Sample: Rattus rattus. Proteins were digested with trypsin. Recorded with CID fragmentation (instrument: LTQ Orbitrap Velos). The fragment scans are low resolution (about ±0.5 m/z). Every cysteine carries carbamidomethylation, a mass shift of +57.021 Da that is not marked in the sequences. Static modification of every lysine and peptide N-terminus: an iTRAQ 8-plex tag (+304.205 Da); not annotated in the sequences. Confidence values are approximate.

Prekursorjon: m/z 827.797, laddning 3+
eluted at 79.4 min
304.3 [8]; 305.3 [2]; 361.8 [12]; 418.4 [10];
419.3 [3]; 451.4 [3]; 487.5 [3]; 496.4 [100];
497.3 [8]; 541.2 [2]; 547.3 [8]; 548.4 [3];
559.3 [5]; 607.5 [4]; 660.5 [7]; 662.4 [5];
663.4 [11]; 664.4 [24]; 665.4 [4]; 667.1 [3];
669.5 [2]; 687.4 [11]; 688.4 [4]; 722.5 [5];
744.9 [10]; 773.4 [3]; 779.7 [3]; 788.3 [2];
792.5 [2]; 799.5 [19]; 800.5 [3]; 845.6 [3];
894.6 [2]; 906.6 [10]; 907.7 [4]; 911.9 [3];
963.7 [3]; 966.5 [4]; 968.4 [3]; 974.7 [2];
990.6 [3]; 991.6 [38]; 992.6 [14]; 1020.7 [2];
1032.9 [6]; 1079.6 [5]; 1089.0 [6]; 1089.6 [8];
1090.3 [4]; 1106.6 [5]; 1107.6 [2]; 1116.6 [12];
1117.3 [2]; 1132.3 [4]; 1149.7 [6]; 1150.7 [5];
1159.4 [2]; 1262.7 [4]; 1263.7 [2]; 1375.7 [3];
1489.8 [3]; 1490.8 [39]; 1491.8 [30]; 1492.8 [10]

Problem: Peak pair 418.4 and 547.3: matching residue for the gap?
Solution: Measured gap 128.9 versus residue mass 129.0: a match to glutamate (E).

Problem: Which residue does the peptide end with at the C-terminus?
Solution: It is lysine (K).

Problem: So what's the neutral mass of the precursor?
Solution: 2480.369 Da, from (m/z − 1.00728) × 3.

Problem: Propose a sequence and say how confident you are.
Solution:
#1 IELFVGGELIDPGDDRK: confident

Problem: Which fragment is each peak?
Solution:
y1 +K	451.4
y2 +R	607.5
y2^2	304.3
y3 +D	722.5
y3^2	361.8
y5 +GD	894.6
y6 +P	991.6
y6^2	496.4
y7 +D	1106.6
y9^2 +LI	667.1
b1 +I	418.4
b2 +E	547.3
b3 +L	660.5
b5 +FV	906.6
b6 +G	963.7
b7 +G	1020.7
b8 +E	1149.7
b9 +L	1262.7
b10 +I	1375.7
b11 +D	1490.8
y7-NH3	1089.6
b2 isotope	548.4
b5 isotope	907.7
y6 isotope	992.6
y7 isotope	1107.6
b8 isotope	1150.7
b9 isotope	1263.7
b11 isotope	1491.8

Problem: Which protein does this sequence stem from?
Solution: ubiquitinyl hydrolase 1 (Usp9x, A0A0G2K2C7, Rattus norvegicus), residues 937 to 953.

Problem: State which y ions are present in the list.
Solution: y1, y2, y3, y5, y6, y7 and y9.

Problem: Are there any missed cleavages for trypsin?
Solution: n = 1; after R16.

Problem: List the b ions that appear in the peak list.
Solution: b1, b2, b3, b5, b6, b7, b8, b9, b10 and b11.